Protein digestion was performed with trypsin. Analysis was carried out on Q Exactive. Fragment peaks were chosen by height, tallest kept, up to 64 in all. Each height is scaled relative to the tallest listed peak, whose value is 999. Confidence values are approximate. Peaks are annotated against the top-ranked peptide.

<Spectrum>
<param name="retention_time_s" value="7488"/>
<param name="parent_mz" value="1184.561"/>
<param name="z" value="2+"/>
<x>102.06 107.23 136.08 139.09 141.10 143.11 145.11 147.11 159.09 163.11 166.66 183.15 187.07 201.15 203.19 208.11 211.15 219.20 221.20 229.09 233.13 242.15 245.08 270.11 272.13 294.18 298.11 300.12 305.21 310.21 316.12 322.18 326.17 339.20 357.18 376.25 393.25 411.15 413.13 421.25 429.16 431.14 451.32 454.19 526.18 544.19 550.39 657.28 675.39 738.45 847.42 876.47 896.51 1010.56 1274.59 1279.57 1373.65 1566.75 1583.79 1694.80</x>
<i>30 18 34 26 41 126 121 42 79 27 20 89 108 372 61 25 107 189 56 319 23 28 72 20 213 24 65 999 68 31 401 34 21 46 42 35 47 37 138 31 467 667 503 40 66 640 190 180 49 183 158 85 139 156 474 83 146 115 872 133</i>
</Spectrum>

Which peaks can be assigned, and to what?
mz,ion
242.15,int(IQ)
245.08,int(ED)
272.13,a(3)
298.11,int(DAE-H2O)
300.12,b(3)
305.21,tag ion
310.21,int(PLV)
316.12,int(DAE)
339.20,int(IQP)
411.15,b(4)-H2O
429.16,b(4)
431.14,int(DAED)
451.32,y(1)
526.18,b(5)-H2O
544.19,b(5)
550.39,y(2)
657.28,b(6)
738.45,y(4)
847.42,y(13)-H2O^2+
896.51,y(6)
1010.56,y(7)
1274.59,y(9)
1373.65,y(10)
1566.75,y(12)-NH3
1583.79,y(12)
1694.80,y(13)-NH3

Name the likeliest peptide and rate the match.
[Acetyl]-ADAEDIQPLVC[Methylthio]DNGTGMVK[iTRAQ8plex] (0.99)

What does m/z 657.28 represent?
m/z: 657.28 | Ion: b(6) | Description: the first 6 residues (ADAEDI), charge 1+

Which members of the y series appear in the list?
y1, y2, y4, y6, y7, y9, y10 and y12.